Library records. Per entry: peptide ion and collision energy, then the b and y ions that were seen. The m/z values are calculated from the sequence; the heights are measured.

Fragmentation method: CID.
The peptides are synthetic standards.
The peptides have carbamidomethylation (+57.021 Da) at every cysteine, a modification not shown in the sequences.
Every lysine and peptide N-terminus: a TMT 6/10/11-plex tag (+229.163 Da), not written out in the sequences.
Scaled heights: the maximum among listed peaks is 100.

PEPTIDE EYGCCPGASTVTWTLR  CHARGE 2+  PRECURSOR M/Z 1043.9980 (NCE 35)
359.213	22	b1
389.251	5	y3
482.267	3	y8^2
522.276	16	b2
546.296	2	y10^2
575.330	10	y4
579.298	18	b3
594.822	6	y11^2
674.838	7	y12^2
676.378	24	y5
739.328	24	b4
754.853	1	y13^2
775.446	14	y6
783.364	4	y14^2
864.895	5	y15^2
876.494	14	y7
899.359	57	b5
963.526	28	y8
996.412	7	b6
1034.563	23	y9
1053.433	7	b7
1091.584	13	y10
1124.470	25	b8
1188.637	100	y11
1211.502	13	b9
1312.550	11	b10
1348.668	25	y12
1411.618	19	b11
1508.698	9	y13
1512.666	13	b12
1565.720	30	y14
1698.745	6	b13
1728.783	32	y15
1799.793	3	b14
1912.877	8	b15

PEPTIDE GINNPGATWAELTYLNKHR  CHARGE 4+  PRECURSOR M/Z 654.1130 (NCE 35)
287.192	1	b1
312.178	1	y2
392.243	21	y4^2
400.276	3	b2
448.785	4	y5^2
468.272	7	y9^3
491.951	6	y10^3
514.319	12	b3
530.317	14	y6^2
553.977	14	y11^3
580.841	28	y7^2
587.660	20	y12^3
628.362	44	b4
630.346	12	y14^3
637.383	35	y8^2
662.697	15	y15^3
669.436	9	y3
700.711	5	y16^3
701.904	55	y9^2
725.414	3	b5
737.422	100	y10^2
738.725	19	y17^3
776.420	2	y18^3
782.436	7	b6
783.479	4	y4
813.778	4	b18^3
830.462	63	y11^2
853.473	14	b7
880.986	49	y12^2
896.563	1	y5
916.504	16	y13^2
945.015	10	y14^2
954.521	7	b8
993.542	5	y15^2
1151.633	6	b17^2

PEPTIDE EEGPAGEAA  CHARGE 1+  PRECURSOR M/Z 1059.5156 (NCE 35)
359.213	9	b1
488.255	29	b2
515.246	2	y6
545.277	14	b3
572.267	2	y7
642.330	5	b4
701.310	3	y8
713.367	25	b5
770.388	20	b6
899.431	100	b7
970.468	54	b8